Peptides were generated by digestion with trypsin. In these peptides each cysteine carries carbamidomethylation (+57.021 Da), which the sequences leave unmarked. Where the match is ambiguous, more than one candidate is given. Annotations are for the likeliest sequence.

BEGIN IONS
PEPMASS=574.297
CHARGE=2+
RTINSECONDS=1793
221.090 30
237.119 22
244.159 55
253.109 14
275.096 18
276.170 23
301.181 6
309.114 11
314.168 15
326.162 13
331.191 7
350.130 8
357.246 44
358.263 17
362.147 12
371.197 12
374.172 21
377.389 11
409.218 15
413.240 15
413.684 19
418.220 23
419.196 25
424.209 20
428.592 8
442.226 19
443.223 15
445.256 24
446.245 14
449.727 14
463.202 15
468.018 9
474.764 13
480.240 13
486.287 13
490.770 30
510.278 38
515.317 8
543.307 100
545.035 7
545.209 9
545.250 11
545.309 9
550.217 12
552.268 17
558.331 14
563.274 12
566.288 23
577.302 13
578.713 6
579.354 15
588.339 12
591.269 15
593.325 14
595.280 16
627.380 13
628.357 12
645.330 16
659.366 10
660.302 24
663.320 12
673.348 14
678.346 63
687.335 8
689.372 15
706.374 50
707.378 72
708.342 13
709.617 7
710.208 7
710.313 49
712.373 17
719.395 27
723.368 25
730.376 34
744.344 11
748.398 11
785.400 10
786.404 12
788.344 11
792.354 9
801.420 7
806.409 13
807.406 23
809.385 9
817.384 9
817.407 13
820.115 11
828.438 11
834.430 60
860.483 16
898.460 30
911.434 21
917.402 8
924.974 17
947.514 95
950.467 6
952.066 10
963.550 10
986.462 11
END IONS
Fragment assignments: 244.159 is y2 +PK | 357.246 is y3 +L | 486.287 is y4 +E | 543.307 is y5 +G | 706.374 is y6 +Y | 834.430 is y7 +Q | 947.514 is y8 +L | 314.168 is b3 +AEL | 442.226 is b4 +Q | 817.407 is y7-NH3 | 424.209 is b4-H2O | 350.130 is int. YGE
Likeliest peptide: AELQYGELPK
Chance of being right: 0.99
Not ruled out: none in contention
Modified residues: none
Cleavages seen: 7 of 9
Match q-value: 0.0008
Observed mass: 1146.579 Da
Order not shown by the fragments: A1-E2, P9-K10